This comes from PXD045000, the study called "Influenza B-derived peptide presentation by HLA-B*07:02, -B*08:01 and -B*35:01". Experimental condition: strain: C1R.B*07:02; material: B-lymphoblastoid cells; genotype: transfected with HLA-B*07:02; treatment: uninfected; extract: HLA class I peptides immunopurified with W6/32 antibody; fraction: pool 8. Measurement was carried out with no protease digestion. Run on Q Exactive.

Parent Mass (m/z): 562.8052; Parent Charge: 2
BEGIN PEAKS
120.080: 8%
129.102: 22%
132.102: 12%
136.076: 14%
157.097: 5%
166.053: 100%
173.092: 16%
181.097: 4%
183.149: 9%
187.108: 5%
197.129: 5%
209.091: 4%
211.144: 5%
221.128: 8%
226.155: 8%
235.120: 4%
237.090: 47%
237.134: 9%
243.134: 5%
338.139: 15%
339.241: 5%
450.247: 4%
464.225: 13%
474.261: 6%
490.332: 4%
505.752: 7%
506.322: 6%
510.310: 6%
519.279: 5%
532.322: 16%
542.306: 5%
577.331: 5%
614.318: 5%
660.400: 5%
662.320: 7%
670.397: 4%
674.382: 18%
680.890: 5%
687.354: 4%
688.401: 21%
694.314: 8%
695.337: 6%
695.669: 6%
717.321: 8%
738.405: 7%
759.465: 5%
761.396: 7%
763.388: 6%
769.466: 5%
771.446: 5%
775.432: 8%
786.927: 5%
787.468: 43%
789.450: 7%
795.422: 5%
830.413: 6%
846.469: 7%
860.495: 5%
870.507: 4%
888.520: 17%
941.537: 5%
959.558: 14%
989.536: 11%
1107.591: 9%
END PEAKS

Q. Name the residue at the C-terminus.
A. Methionine [M].

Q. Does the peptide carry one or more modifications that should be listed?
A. Yes, the peptide is modified: oxidation on M10.

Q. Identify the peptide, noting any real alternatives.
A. LPKVSYVTAM(ox)
Certainty: almost certain, 99%

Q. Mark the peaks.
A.
- 136.076: Y immonium
- 166.053: y1
- 173.092: y2-CH4SO
- 183.149: a2
- 187.108: int VS
- 211.144: b2
- 226.155: int PK
- 237.090: y2
- 338.139: y3
- 339.241: b3
- 670.397: b6-H2O
- 674.382: int PKVSYV
- 688.401: b6
- 769.466: b7-H2O
- 787.468: b7
- 870.507: b8-H2O
- 888.520: b8
- 941.537: b9-H2O
- 959.558: b9

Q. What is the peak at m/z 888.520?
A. Identity of m/z 888.520: b8 - the first 8 residues (LPKVSYVT), charge 1+.

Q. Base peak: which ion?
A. The m/z 166.053 peak is y1, meaning the last residue (M), charge 1+.